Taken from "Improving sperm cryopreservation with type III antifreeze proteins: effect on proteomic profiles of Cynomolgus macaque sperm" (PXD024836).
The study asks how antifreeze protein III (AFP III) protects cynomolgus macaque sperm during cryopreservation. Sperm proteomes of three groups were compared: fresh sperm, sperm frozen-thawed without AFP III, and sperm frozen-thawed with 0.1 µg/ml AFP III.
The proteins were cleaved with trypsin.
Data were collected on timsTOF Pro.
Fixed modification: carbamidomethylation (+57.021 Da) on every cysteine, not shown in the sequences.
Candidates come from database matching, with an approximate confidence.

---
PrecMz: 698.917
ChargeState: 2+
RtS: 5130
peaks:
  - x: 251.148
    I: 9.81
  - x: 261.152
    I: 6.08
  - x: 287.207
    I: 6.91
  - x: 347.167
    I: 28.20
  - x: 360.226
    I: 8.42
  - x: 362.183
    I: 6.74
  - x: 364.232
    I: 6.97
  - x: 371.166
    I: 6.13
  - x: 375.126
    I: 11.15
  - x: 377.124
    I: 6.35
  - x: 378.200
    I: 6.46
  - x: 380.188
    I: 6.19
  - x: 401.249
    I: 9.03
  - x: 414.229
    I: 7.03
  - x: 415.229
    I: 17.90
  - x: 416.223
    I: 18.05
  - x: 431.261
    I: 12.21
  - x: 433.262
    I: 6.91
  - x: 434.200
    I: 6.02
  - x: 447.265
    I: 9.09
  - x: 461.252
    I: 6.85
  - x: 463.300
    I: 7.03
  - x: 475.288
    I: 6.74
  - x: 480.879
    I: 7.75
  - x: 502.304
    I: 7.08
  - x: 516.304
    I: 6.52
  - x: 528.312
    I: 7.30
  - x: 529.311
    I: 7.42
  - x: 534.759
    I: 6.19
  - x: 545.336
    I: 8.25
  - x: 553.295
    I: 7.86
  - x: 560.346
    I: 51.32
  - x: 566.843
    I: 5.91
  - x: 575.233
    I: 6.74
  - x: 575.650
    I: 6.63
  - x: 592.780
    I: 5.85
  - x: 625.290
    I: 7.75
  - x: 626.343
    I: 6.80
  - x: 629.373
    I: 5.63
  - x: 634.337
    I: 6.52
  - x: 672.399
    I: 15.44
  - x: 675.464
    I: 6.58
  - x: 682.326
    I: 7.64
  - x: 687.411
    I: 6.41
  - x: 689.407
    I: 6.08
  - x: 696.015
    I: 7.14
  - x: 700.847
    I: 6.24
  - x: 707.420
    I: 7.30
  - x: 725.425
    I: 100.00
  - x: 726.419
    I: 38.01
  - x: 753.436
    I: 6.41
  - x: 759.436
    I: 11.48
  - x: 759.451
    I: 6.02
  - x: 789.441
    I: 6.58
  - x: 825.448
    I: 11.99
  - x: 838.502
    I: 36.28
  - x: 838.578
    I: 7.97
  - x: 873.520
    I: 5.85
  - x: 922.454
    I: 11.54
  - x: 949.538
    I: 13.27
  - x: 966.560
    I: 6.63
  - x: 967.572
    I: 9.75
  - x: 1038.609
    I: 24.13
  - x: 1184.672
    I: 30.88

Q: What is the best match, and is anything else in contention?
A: VLFAQLPVLHIF - 0.99

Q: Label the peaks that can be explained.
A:
- y6, 725.43
- int PVLHI, 560.35
- y7, 838.50
- y10, 1184.67
- int FAQ, 347.17
- y3, 416.22
- b6, 672.40
- y8-NH3, 949.54
- b4, 431.26
- int PVLH, 447.27
- b3, 360.23
- y4, 529.31
- int VLHI, 463.30
- int LHI, 364.23
- y8, 966.56